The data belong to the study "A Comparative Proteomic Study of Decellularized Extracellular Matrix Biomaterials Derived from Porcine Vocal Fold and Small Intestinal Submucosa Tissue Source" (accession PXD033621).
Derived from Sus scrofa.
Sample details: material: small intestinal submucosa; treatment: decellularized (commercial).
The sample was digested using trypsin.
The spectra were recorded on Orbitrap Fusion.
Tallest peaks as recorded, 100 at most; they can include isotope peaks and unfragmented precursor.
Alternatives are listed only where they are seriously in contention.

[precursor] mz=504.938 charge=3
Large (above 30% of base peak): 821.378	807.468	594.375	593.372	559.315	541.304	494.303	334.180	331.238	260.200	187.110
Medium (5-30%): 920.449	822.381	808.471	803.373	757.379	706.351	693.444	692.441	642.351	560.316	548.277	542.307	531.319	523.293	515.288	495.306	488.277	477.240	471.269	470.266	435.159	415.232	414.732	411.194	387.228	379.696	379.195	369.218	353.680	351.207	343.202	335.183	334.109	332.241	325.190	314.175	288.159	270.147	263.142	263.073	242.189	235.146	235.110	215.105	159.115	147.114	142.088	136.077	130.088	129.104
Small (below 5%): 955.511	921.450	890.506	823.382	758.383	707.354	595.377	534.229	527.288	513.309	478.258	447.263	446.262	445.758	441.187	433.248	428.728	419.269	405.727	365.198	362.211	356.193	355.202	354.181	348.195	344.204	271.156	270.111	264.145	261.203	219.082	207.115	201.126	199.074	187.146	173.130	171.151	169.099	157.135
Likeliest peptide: K(cm)TVTAM(ox)DVVYALK, probability 0.75
Precursor neutral mass: 1511.792 Da
Fragment ions:
mz,ion
147.114,y1
260.200,y2
331.238,y3
494.303,y4
593.372,y5
692.441,y6
807.468,y7
288.159,b2
387.228,b3
488.277,b4
559.315,b5
706.351,b6
353.680,b6^2+
821.378,b7
411.194,b7^2+
920.449,b8
129.104,y1-H2O
130.088,y1-NH3
242.189,y2-H2O
890.506,y8-CH4SO
270.147,b2-H2O
369.218,b3-H2O
470.266,b4-H2O
541.304,b5-H2O
271.156,b5-H2O^2+
642.351,b6-CH4SO
757.379,b7-CH4SO
803.373,b7-H2O
159.115,a1
531.319,a5
173.130,int(TV-CO)
187.110,int(DV-CO)
201.126,int(TV)
207.115,int(YA-CO)
215.105,int(DV)
219.082,int(AM(ox))
235.110,int(YA)
235.146,int(VY-CO)
263.073,int(M(ox)D)
263.142,int(VY)
314.175,int(DVV)
334.109,int(AM(ox)D)
334.180,int(VYA)
348.195,int(YAL)
362.211,int(VVY)
433.248,int(VVYA)
435.159,int(TAM(ox)D)
447.263,int(VYAL)
477.240,int(DVVY)
136.077,imm(Y)
261.203,y2 13C
264.145,int(VY) 13C
332.241,y3 13C
335.183,int(VYA) 13C
354.181,b6^2+ 13C
471.269,b4-H2O 13C
495.306,y4 13C
542.307,b5-H2O 13C
560.316,b5 13C
594.375,y5 13C
595.377,y5 13C2
693.444,y6 13C
707.354,b6 13C
758.383,b7-CH4SO 13C
808.471,y7 13C
822.381,b7 13C
823.382,b7 13C2
921.450,b8 13C